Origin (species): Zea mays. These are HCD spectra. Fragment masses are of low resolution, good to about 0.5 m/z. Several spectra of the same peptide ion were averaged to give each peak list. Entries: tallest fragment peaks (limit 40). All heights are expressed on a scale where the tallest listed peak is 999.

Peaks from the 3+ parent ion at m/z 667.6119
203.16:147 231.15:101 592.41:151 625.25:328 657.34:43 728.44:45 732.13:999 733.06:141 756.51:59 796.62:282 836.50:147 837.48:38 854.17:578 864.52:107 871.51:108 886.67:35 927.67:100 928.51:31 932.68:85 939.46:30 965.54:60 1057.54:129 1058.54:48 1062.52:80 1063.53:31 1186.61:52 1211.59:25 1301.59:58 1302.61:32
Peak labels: 592.41 y6, 836.50 y8 +ED, 965.54 y9 +E, 1062.52 y10 +P, 732.13 y13++ +PRF, 796.62 y14++ +E, 854.17 y15++ +D, 927.67 y16++ +M[+15.9949], 939.46 b7, 837.48 y8 isotope, 1063.53 y10 isotope
Ranking:
1) M[+15.9949]M[+15.9949]DEPRFPEEDADATSK - 99%
Modifications: oxidation on M1 and oxidation on M2
Chemical formula: C81H125N21O34S2
Explained intensity: 61%
Order not shown by the fragments: P5-F7, E10-D11, A12-K17